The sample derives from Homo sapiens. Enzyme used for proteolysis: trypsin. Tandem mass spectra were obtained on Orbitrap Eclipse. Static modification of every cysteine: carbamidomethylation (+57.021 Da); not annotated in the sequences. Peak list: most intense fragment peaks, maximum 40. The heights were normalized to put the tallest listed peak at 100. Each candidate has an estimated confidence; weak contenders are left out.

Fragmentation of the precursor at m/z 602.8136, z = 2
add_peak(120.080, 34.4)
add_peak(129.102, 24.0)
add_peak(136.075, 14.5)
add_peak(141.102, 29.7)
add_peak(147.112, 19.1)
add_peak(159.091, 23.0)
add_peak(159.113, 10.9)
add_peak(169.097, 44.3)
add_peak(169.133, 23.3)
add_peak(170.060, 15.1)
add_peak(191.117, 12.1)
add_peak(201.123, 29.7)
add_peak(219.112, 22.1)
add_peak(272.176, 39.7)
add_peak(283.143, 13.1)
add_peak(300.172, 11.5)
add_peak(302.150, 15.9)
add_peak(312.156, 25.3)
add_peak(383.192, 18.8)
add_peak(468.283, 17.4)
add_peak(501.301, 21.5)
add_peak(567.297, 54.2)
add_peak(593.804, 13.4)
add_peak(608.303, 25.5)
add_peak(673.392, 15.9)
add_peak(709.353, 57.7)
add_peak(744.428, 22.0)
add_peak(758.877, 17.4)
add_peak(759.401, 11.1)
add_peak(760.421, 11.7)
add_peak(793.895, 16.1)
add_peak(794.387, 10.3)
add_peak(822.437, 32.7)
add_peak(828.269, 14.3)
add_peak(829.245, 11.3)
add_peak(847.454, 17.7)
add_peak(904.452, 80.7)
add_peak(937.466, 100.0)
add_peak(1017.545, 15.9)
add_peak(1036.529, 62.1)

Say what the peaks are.
147.11  y1
608.30  y5
709.35  y6
822.44  y7
937.47  y8
1036.53  y9
567.30  y10^2
169.10  b2
383.19  b4
129.10  y1-H2O
141.10  a2
593.80  prec-H2O^2
312.16  internal-PVD
120.08  imm(F)

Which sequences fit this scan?
APVDITGQFEK
Estimated confidence: very high, 99%